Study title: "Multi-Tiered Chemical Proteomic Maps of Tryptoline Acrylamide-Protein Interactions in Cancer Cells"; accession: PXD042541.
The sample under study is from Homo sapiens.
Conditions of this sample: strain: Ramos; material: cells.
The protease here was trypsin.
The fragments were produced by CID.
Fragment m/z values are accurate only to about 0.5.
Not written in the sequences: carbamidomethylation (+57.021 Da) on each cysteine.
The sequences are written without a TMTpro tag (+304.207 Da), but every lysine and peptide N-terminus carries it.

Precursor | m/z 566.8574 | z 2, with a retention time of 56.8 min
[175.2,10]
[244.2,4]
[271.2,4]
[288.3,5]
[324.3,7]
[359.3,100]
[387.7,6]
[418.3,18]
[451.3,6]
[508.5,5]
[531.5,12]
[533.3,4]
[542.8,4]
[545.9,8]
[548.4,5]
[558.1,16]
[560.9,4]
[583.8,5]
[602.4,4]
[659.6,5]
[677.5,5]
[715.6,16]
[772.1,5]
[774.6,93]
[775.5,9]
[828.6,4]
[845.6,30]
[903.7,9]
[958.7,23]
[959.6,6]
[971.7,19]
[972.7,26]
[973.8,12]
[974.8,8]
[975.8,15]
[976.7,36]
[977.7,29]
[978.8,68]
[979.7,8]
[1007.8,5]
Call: LLQDAIR
How sure: toss-up, 50%
Lower-ranked matches: LLQDALR (toss-up, 50%)
Ions assigned for the first candidate:
- 175.2: y1 +R
- 288.3: y2 +I
- 359.3: y3 +A
- 602.4: y5 +QD
- 715.6: y6 +L
- 418.3: b1 +L
- 531.5: b2 +L
- 659.6: b3 +Q
- 774.6: b4 +D
- 845.6: b5 +A
- 958.7: b6 +I
- 271.2: y2-17
- 828.6: b5-17
- 558.1: prec-18^2
- 775.5: b4 13C
- 959.6: b6 13C